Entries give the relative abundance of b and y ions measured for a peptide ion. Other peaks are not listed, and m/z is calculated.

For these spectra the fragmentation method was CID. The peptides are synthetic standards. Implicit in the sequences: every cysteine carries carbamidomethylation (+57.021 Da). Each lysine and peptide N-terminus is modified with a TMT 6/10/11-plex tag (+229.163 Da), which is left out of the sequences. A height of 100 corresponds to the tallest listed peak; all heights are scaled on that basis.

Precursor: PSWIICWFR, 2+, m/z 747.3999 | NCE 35
322.187: 8 <y2>
414.255: 31 <b2>
447.736: 4 <y6^2>
508.267: 15 <y3>
540.776: 4 <y7^2>
584.292: 8 <y8^2>
600.334: 73 <b3>
668.297: 46 <y4>
713.418: 100 <b4>
781.381: 42 <y5>
826.502: 92 <b5>
894.465: 54 <y6>
986.533: 81 <b6>
1080.545: 31 <y7>
1167.577: 27 <y8>
1172.612: 27 <b7>
1319.681: 42 <b8>

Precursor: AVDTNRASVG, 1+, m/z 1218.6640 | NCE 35
400.276: 4 <b2>
489.278: 2 <y5>
515.303: 16 <b3>
603.321: 4 <y6>
616.350: 3 <b4>
704.369: 100 <y7>
730.393: 5 <b5>
819.396: 7 <y8>
886.494: 16 <b6>
918.464: 2 <y9>
957.531: 4 <b7>
1044.564: 13 <b8>
1143.632: 15 <b9>

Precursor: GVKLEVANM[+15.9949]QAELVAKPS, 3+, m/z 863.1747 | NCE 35
386.260: 17 <b2>
493.326: 33 <b5^2>
542.860: 33 <b6^2>
560.361: 25 <y3>
578.379: 25 <b7^2>
631.398: 92 <y4>
635.400: 25 <b8^2>
708.918: 25 <b9^2>
730.466: 67 <y5>
743.518: 8 <b3>
772.947: 42 <b10^2>
808.466: 92 <b11^2>
843.550: 42 <y6>
872.987: 100 <b12^2>
929.529: 100 <b13^2>
972.593: 42 <y7>
979.063: 83 <b14^2>
985.645: 8 <b5>
1014.582: 42 <b15^2>
1043.630: 33 <y8>
1084.713: 17 <b6>
1155.750: 17 <b7>
1171.688: 8 <y9>
1193.211: 25 <b16^2>
1269.793: 17 <b8>

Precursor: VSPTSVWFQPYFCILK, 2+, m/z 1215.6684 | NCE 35
376.276: 9 <y1>
416.271: 11 <b2>
489.360: 11 <y2>
602.444: 5 <y3>
614.371: 5 <b4>
701.403: 23 <b5>
762.474: 10 <y4>
800.472: 27 <b6>
815.936: 2 <y10^2>
908.987: 2 <y12^2>
909.543: 11 <y5>
959.510: 8 <y13^2>
986.551: 28 <b7>
1008.037: 4 <y14^2>
1051.553: 6 <y15^2>
1072.606: 3 <y6>
1133.619: 30 <b8>
1169.659: 100 <y7>
1261.678: 63 <b9>
1297.718: 20 <y8>
1358.731: 2 <b10>
1444.786: 30 <y9>
1521.794: 8 <b11>
1630.865: 52 <y10>
1668.862: 4 <b12>
1729.934: 6 <y11>
1816.966: 5 <y12>
1828.893: 6 <b13>
1941.977: 5 <b14>

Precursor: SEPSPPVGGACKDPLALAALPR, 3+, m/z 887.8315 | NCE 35
272.172: 1 <y2>
317.202: 4 <b1>
446.245: 20 <b2>
456.293: 1 <y4>
527.330: 3 <y5>
543.298: 1 <b3>
630.330: 10 <b4>
640.414: 3 <y6>
697.440: 1 <y11^2>
711.451: 2 <y7>
777.455: 3 <y12^2>
812.974: 3 <y13^2>
813.440: 9 <b12^2>
824.435: 2 <b6>
841.485: 3 <y14^2>
869.995: 10 <y15^2>
870.953: 100 <b13^2>
919.530: 1 <y16^2>
921.588: 66 <y9>
923.504: 9 <b7>
968.056: 3 <y17^2>
976.022: 3 <b15^2>
980.525: 1 <b8>
1011.540: 8 <b16^2>
1016.582: 26 <y18^2>
1036.615: 4 <y10>
1037.547: 2 <b9>
1060.098: 3 <y19^2>
1068.082: 5 <b17^2>
1103.601: 3 <b18^2>
1108.584: 58 <b10>
1139.119: 7 <b19^2>
1173.146: 6 <y21^2>
1195.661: 4 <b20^2>
1244.188: 5 <b21^2>

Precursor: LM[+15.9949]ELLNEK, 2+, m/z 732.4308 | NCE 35
343.254: 39 <b1>
376.276: 80 <y1>
487.790: 3 <y6^2>
490.290: 19 <b2>
505.318: 28 <y2>
561.307: 14 <y7^2>
619.361: 100 <y3>
845.529: 73 <y5>
959.543: 17 <b6>
974.572: 23 <y6>
1088.586: 37 <b7>
1121.607: 28 <y7>